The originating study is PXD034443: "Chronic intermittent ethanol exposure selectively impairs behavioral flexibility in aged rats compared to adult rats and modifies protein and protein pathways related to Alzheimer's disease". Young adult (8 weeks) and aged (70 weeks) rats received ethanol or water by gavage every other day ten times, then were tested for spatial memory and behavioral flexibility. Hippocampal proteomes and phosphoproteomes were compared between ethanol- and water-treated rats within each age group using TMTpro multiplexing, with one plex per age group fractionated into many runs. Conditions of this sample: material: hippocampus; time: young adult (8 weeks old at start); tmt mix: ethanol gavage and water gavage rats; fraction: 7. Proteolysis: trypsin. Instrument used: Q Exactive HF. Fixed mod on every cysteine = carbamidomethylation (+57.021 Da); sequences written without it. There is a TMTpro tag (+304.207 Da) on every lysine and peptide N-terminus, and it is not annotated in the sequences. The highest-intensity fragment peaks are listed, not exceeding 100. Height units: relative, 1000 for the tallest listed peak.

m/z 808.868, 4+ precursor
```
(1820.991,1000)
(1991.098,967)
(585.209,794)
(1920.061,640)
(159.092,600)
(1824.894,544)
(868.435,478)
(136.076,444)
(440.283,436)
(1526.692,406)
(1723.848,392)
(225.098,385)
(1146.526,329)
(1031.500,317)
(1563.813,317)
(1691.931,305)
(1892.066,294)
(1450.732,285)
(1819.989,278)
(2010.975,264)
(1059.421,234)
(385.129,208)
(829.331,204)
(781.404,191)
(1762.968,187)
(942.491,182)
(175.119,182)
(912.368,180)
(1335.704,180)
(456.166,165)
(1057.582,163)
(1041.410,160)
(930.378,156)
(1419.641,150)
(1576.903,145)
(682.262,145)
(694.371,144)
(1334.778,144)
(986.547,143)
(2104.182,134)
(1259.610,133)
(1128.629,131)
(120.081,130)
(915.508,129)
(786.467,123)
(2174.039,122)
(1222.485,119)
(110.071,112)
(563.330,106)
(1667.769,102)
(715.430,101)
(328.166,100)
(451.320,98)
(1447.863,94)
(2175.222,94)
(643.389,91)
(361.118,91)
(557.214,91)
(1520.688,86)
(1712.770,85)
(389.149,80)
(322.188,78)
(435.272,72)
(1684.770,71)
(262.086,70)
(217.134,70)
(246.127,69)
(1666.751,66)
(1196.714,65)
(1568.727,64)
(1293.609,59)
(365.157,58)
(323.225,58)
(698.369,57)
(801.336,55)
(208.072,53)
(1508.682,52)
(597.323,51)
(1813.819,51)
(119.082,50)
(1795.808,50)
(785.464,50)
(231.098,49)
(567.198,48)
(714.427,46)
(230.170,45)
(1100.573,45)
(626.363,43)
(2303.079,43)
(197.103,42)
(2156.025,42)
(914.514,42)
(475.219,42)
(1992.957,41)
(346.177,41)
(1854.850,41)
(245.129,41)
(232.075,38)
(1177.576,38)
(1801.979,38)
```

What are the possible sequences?
SHCAEPFTEYWTCLDYSSMQLFR
Certainty: 99%

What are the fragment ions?
| m/z | ion |
|---|---|
| 159.092 | imm W |
| 868.435 | y7 |
| 136.076 | imm Y |
| 1526.692 | b10 |
| 1146.526 | y9 |
| 1031.500 | y8 |
| 781.404 | y6 |
| 175.119 | y1 |
| 1419.641 | y11 |
| 694.371 | y5 |
| 1259.610 | y10 |
| 120.081 | imm F |
| 110.071 | imm H |
| 563.330 | y4 |
| 328.166 | PFT-18 internal |
| 361.118 | CAE internal |
| 1520.688 | y12 |
| 1712.770 | b11 |
| 389.149 | CLD internal |
| 322.188 | y2 |
| 435.272 | y3 |
| 1684.770 | a11 |
| 1508.682 | b10-18 |
| 1813.819 | b12 |
| 1795.808 | b12-18 |
| 475.219 | EPFT internal |
| 346.177 | PFT internal |

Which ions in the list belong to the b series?
b10, b11 and b12.

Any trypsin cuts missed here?
No missed sites.